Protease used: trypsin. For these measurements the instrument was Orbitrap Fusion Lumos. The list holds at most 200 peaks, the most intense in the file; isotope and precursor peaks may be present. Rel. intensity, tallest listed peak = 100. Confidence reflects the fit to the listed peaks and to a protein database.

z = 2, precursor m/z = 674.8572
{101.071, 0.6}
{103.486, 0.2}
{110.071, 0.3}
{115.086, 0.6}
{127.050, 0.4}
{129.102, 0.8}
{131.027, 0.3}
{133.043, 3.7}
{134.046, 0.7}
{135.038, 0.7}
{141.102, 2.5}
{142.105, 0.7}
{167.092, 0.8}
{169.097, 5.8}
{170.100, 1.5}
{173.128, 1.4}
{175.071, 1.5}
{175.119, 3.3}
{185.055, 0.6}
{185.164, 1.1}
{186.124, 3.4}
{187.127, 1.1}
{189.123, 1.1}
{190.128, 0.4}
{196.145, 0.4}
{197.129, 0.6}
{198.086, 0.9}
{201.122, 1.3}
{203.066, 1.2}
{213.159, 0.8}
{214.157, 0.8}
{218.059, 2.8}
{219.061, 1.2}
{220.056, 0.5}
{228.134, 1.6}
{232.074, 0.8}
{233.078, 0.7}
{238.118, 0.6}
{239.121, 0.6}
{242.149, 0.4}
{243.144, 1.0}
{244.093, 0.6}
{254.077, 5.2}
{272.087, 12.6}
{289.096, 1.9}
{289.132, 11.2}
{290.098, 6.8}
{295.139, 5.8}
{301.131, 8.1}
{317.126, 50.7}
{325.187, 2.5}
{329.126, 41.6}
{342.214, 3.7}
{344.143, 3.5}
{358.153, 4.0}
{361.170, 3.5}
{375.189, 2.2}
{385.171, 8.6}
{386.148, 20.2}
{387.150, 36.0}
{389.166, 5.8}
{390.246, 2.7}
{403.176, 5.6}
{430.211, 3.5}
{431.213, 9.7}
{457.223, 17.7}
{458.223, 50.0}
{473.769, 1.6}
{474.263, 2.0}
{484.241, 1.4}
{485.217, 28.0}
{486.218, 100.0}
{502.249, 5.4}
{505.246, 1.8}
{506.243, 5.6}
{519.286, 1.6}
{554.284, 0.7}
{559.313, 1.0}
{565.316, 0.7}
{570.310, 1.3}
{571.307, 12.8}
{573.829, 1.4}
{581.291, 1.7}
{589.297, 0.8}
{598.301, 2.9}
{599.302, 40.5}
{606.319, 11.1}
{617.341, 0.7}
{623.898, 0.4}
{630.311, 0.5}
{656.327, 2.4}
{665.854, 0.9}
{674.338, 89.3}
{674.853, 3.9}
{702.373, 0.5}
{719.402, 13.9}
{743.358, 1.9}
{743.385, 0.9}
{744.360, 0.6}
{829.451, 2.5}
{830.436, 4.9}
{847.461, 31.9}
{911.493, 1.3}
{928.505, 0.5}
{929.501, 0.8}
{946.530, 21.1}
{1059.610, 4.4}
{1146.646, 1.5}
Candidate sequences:
1. DSSLVQLSESKR (99%)
Modifications: none
Precursor error: +0.3 ppm
Backbone bonds with an ion: 10 of 11
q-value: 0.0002
Neutral mass: 1347.700 Da
Order taken from the database: S10-K11
What each peak is: 458.223 int. QLSE | 847.461 y7 | 946.530 y8 | 719.402 y6 | 272.087 b3-H2O | 606.319 y5 | 385.171 b4-H2O | 290.098 b3 | 502.249 b5 | 1059.610 y9 | 674.853 prec++ | 175.119 y1 | 390.246 y3 | 829.451 y7-H2O | 519.286 y4 | 473.769 y8++ | 1146.646 y10 | 175.071 a2 | 573.829 y10++ | 484.241 b5-H2O | 203.066 b2 | 743.385 b7 | 665.854 prec-H2O++ | 589.297 y5-NH3 | 929.501 y8-NH3 | 617.341 y11++ | 565.316 y10-NH3++ | 101.071 imm Q | 185.055 b2-H2O | 630.311 b6 | 702.373 y6-NH3